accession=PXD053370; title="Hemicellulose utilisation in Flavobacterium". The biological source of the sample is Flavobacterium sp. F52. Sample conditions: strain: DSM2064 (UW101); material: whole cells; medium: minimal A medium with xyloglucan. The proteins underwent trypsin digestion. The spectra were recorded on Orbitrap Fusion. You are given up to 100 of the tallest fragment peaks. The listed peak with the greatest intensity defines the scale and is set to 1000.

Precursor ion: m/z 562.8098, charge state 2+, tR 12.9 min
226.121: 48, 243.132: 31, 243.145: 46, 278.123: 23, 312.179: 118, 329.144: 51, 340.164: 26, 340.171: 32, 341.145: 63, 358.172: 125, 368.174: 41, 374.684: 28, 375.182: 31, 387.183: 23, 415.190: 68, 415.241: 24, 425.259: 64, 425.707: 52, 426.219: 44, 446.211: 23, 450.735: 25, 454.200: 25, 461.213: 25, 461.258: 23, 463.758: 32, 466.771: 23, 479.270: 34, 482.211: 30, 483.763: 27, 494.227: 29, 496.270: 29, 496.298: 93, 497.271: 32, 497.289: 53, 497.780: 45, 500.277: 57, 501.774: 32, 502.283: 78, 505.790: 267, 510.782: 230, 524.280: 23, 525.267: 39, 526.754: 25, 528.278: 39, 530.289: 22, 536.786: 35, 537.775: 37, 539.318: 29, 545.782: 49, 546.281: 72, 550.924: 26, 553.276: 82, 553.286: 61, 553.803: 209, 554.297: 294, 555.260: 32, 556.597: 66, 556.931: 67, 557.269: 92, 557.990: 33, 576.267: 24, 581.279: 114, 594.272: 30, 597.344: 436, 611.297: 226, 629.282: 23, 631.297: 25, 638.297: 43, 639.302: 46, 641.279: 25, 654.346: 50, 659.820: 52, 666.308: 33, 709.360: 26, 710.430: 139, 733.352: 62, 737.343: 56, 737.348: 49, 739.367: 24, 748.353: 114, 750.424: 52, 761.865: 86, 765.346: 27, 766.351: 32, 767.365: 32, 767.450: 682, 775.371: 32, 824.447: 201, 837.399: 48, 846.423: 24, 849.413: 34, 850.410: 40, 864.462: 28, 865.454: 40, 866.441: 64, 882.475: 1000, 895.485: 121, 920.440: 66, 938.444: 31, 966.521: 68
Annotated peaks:
226.12  b2-17
243.15  b2
312.18  y2
340.16  b3-18
341.15  b3-17
358.17  b3
415.19  b4
425.26  y3
479.27  y4-17
496.30  y4
497.27  y9-17^2
505.79  y9^2
528.28  b5
553.80  prec-18^2
554.30  prec-17^2
597.34  y5
710.43  y6
750.42  y7-17
767.45  y7
864.46  y8-18
865.45  y8-17
882.48  y8
Proposed sequence: NKDGLTALHR
Assignment confidence: confident, 99%
Modifications: none
Chemical formula: C47H81N17O15
Calculated monoisotopic mass: 1123.6098 Da
Share of listed intensity explained: 50%
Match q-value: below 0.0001
Observed mass: 1123.605 Da
Order not shown by the fragments: H9-R10
Further peaks fit a co-eluting peptide: GTAAGLDTYKK (2+), giving y4 539.32, y5 654.35, y7 824.45, y8 895.49, y9 966.52